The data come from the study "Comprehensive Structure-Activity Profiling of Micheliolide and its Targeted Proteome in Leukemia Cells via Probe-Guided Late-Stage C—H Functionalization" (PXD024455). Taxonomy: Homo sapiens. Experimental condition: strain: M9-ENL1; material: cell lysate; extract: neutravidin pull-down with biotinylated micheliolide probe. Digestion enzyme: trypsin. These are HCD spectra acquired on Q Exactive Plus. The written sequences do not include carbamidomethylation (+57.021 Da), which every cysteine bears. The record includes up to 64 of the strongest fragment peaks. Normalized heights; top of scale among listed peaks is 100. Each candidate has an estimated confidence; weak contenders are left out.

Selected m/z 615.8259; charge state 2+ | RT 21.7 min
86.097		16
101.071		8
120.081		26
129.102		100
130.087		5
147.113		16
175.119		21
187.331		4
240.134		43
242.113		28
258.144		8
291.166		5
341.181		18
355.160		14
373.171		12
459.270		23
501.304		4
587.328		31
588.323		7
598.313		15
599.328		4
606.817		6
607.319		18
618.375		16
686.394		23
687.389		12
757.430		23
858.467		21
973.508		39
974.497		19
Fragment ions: 86.097 = L/I immonium, 101.071 = Q immonium, 175.119 = y1, 240.134 = b2-H2O, 258.144 = b2, 355.160 = b3-H2O, 373.171 = b3, 459.270 = y4, 587.328 = y5, 606.817 = prec-H2O(2+), 607.319 = prec-NH3(2+), 686.394 = y6, 757.430 = y7, 858.467 = y8, 973.508 = y9
Rank 1: EKDTAVQGNIR
Estimated confidence: 0.99
Modifications: none; Elemental formula: C50H87N17O19; Calculated monoisotopic mass: 1229.6364 Da; Precursor error: +0.7 ppm; Share of listed intensity explained: 52%; Bonds covered: 7 of 10; Protein: Peflin (PEF1, Q9UBV8); Residues: 259-269; Organism: Homo sapiens